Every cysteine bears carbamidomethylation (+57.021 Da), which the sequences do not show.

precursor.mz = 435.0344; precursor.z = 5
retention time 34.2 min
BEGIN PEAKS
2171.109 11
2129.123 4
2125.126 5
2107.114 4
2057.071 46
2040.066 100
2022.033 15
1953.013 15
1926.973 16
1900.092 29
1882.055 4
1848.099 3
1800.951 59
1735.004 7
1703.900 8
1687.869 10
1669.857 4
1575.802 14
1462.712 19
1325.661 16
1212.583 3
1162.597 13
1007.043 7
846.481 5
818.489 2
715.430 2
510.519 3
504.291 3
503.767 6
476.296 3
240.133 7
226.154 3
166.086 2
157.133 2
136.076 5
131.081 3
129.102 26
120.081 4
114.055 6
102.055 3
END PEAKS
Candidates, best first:
- (ac)-AEKPKLHYSNIRGRMESI | 99%
Molecular formula: C94H155N29O28S | Mass error: +1.8 ppm | Share of listed intensity explained: 37% | Bond coverage: 8 of 17 | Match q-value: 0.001 | Neutral mass: 2170.136 Da | Residues whose order the peaks leave open: E2-K3, S9-E16, S17-I18
Marked peaks:
BEGIN PEAKS
2171.109 11 [?]
2129.123 4 [?]
2125.126 5 [?]
2107.114 4 [?]
2057.071 46 [?]
2040.066 100 [?]
2022.033 15 [b17-H2O]
1953.013 15 [b16]
1926.973 16 [?]
1900.092 29 [?]
1882.055 4 [?]
1848.099 3 [?]
1800.951 59 [y15]
1735.004 7 [?]
1703.900 8 [y14]
1687.869 10 [?]
1669.857 4 [?]
1575.802 14 [y13]
1462.712 19 [y12]
1325.661 16 [y11]
1212.583 3 [?]
1162.597 13 [y10]
1007.043 7 [?]
846.481 5 [b7]
818.489 2 [a7]
715.430 2 [?]
510.519 3 [?]
504.291 3 [?]
503.767 6 [?]
476.296 3 [internal PKLH]
240.133 7 [?]
226.154 3 [internal KP]
166.086 2 [?]
157.133 2 [?]
136.076 5 [imm Y]
131.081 3 [?]
129.102 26 [?]
120.081 4 [?]
114.055 6 [b1]
102.055 3 [imm E]
END PEAKS

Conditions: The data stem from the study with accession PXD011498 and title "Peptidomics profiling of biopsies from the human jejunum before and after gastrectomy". Material from Homo sapiens was analysed. Recorded for this sample: material: jejunum biopsy tissue; extract: peptides, guanidine HCl homogenate, acetonitrile precipitation, HLB solid phase extraction, reduced and alkylated. These peptides were analyzed without prior protease digestion. Mass spectrometer used: Q Exactive.